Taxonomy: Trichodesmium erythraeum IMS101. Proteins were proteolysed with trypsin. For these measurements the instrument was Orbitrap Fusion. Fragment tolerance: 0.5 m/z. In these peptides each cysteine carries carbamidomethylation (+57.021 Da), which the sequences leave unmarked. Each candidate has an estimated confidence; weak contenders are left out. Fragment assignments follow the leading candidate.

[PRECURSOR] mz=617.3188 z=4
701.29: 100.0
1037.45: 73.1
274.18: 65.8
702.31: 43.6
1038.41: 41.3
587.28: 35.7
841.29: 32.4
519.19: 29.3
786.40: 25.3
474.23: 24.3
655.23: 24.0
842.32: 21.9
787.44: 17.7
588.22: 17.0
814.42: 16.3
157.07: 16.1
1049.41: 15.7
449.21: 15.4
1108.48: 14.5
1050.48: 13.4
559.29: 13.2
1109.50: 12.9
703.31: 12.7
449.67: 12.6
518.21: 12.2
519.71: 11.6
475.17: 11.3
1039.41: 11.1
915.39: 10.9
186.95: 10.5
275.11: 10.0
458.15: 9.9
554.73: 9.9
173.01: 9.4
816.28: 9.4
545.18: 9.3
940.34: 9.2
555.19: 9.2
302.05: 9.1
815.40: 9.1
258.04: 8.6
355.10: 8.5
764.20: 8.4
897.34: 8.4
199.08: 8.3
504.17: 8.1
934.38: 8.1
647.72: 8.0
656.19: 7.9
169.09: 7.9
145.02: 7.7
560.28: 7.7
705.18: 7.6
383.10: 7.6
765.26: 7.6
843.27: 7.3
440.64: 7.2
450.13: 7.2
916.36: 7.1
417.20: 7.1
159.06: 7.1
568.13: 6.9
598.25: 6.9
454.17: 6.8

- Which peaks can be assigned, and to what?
  274.18	y_2
518.21	y_4
655.23	y_5
841.29	y_6
1037.45	y_8
519.19	y_8²⁺
1108.48	y_9
554.73	y_9²⁺
647.72	y_11²⁺
705.18	y_12²⁺
417.20	b_3
474.23	b_4
587.28	b_5
701.29	b_6
814.42	b_7
915.39	b_8
458.15	b_8²⁺
157.07	y_1-H2O
559.29	a_5
786.40	a_7
940.34	y_7 or y_17²⁺
159.06	imm(W)
588.22	b_5 13C
656.19	y_5 13C
702.31	b_6 13C
815.40	b_7 13C
842.32	y_6 13C
916.36	b_8 13C
1038.41	y_8 13C
1109.50	y_9 13C

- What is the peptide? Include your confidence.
  RIFGINITAADGEAPVWHEDVR
Reliability: 0.99

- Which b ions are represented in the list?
  b3, b4, b5, b6, b7 and b8.

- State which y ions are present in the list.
  y2, y4, y5, y6, y8, y9, y11 and y12.

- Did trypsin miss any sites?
  Missed cleavages: 1; C-terminal to R1.